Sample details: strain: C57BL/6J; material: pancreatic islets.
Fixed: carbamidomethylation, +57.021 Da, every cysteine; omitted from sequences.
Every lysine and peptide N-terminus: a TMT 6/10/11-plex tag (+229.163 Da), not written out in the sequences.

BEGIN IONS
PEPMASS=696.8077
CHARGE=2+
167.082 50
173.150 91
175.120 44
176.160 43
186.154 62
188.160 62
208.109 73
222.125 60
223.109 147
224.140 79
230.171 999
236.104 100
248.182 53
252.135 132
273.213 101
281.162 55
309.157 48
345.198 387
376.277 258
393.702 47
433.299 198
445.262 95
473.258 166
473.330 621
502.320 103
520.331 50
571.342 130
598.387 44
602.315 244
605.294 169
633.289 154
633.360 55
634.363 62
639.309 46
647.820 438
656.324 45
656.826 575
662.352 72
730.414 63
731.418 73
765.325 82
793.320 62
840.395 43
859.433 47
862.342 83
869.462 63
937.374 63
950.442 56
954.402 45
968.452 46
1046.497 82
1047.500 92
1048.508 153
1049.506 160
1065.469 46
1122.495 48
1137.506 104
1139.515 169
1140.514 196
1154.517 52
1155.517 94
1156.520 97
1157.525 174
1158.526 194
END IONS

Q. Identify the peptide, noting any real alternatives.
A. DQCCS(ph)GK
Probability: 99%

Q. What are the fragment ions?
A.
- 230.171: tag ion
- 647.820: precursor-H3PO4 2+
- 345.198: b1
- 376.277: y1
- 433.299: y2
- 605.294: a3
- 473.258: b2
- 633.289: b3
- 502.320: y3-H3PO4
- 445.262: a2
- 862.342: b5-H3PO4
- 765.325: a4
- 662.352: y4-H3PO4
- 793.320: b4
- 950.442: y6-H3PO4

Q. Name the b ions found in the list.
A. b1, b2, b3 and b4.

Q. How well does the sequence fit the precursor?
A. That is an error of +2.0 ppm, since the calculated m/z is 696.8063.